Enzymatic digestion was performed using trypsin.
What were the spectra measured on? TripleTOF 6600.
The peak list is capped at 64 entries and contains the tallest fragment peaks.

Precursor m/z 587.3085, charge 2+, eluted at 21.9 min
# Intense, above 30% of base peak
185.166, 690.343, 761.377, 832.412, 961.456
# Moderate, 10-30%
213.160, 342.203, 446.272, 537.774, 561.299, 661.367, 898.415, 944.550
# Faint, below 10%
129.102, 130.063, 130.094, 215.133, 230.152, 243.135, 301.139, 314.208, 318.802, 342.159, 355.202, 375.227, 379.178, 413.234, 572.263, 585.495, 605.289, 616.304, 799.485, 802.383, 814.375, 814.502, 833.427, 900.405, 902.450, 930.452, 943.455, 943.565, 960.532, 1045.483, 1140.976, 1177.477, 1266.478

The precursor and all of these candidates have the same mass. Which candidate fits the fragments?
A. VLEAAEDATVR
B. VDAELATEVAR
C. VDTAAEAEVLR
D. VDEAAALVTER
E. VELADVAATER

Choice A, VLEAAEDATVR. Matched b and y ions per candidate: 10 for A, 1 for B, 1 for C, 1 for D and 5 for E.

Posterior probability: 0.99
Fragment ions: 446.272 = y4 | 561.299 = y5 | 690.343 = y6 | 761.377 = y7 | 832.412 = y8 | 961.456 = y9 | 537.774 = y10 2+ | 213.160 = b2 | 342.203 = b3 | 413.234 = b4 | 943.455 = y9-H2O | 185.166 = a2 | 314.208 = a3 | 243.135 = internal-LE